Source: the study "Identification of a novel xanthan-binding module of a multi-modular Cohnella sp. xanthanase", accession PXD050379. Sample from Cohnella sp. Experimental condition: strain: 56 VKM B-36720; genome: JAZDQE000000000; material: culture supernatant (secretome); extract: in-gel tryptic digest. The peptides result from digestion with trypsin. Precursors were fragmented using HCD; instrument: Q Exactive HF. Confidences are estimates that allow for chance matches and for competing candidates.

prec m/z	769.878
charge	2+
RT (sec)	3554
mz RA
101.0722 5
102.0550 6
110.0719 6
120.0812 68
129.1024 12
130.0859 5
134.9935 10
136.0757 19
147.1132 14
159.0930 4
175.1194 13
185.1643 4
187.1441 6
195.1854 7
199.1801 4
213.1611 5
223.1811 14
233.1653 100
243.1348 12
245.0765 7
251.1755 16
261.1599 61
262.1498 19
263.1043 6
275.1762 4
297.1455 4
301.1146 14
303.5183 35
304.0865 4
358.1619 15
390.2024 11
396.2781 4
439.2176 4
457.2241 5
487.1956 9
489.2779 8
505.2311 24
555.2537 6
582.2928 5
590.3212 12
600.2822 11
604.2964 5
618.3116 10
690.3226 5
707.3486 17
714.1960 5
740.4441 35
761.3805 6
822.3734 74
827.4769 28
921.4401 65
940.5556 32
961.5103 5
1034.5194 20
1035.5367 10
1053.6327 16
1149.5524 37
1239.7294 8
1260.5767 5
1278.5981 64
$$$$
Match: FLEDLVDW(diox)NISR
How sure: 90%
PTMs: dioxidation on W8; Calculated monoisotopic mass: 1537.7413 Da; Intensity explained: 64%; Backbone bonds with an ion: 9 of 11; Precursor neutral mass: 1537.741 Da; Residues whose order the peaks leave open: F1-L2, N9-I10
Fragment assignments:
175.1194  y1
262.1498  y2
489.2779  y4
707.3486  y5
822.3734  y6
921.4401  y7
1034.5194  y8
1149.5524  y9
1278.5981  y10
261.1599  b2
390.2024  b3
505.2311  b4
618.3116  b5
690.3226  y5-NH3
1260.5767  b10-NH3
233.1653  a2
590.3212  a5
185.1643  int(LV-CO)
213.1611  int(LV)
243.1348  int(LE)
245.0765  int(ED)
358.1619  int(LED)
102.0550  immonium E
120.0812  immonium F
159.0930  immonium W